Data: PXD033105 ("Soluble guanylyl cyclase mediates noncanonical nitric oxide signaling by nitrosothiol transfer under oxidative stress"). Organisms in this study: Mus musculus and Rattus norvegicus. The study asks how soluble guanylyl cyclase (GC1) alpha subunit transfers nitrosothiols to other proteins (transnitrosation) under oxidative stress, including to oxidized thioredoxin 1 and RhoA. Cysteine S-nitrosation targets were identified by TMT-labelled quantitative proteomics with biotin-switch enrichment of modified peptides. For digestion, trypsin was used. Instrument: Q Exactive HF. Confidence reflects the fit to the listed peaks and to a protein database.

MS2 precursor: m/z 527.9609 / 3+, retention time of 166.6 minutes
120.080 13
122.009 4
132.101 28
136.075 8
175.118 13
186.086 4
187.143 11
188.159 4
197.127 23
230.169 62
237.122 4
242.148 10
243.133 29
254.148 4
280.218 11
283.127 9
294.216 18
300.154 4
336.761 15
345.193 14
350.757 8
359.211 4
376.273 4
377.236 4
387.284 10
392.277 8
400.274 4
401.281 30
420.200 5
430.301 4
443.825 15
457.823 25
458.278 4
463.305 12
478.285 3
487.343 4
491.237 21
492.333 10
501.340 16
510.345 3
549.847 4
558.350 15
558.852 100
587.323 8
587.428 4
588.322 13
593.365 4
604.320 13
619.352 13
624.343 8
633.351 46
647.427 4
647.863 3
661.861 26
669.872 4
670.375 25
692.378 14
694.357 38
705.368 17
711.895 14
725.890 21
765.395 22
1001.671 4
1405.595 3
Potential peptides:
1) (+229.16)-K(+229.16)ITISDC(+45.99)GQL (99%)
Chemical formula: C62[13C]8H122N14[15N]2O20S2 | Bonds covered: 9 of 9 | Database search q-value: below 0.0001 | Observed mass: 1580.861 Da | Order not fixed by the main ion series: none
Peak annotations: 558.852: b6^2 | 230.169: whole tag | 633.351: b7^2 | 401.281: b3^2 | 243.133: y2-17 | 132.101: y1 | 661.861: b8^2 | 457.823: b4^2 | 725.890: b9^2 | 294.216: b1^2 | 501.340: b5^2 | 492.333: b5-18^2 | 242.148: y2-18 | 350.757: b2^2 | 624.343: b7-18^2 | 392.277: b3-18^2 | 300.154: y3-17 | 549.847: b6-18^2 | 186.086: int GQ | 587.428: b1 | 1001.671: b5